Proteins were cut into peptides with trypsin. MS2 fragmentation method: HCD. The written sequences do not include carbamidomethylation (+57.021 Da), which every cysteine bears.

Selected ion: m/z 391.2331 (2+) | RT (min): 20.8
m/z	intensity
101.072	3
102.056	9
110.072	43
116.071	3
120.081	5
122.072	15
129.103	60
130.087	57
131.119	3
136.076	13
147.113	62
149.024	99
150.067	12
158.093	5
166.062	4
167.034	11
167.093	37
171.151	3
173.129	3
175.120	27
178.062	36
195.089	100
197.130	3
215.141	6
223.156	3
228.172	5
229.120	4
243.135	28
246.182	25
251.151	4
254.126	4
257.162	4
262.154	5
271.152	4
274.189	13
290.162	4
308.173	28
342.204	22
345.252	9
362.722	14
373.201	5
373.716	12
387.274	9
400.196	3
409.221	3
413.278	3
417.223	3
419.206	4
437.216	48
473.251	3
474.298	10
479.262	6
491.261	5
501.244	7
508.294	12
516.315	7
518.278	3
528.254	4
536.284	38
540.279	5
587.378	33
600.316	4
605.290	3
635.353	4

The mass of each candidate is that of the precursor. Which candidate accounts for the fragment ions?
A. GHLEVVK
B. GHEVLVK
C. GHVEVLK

Final answer: A, GHLEVVK.

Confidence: 95%
Close rivals: GHIEVVK (5%)
Interpreted peaks for the first candidate: y1+ 147.113, y2+ 246.182, y3+ 345.252, y4+ 474.298, y5+ 587.378, y6++ 362.722, b2+ 195.089, b3+ 308.173, b4+ 437.216, b5+ 536.284, b6+ 635.353, y1-H2O+ 129.103, y1-NH3+ 130.087, y2-H2O+ 228.172, b3-H2O+ 290.162, b4-H2O+ 419.206, b5-H2O+ 518.278, a2+ 167.093, a4+ 409.221, int LE-CO 215.141, int HL-CO 223.156, int EV 229.120, int LE 243.135, int HL 251.151, int LEV 342.204, int HLEV 479.262, imm(E) 102.056, imm(H) 110.072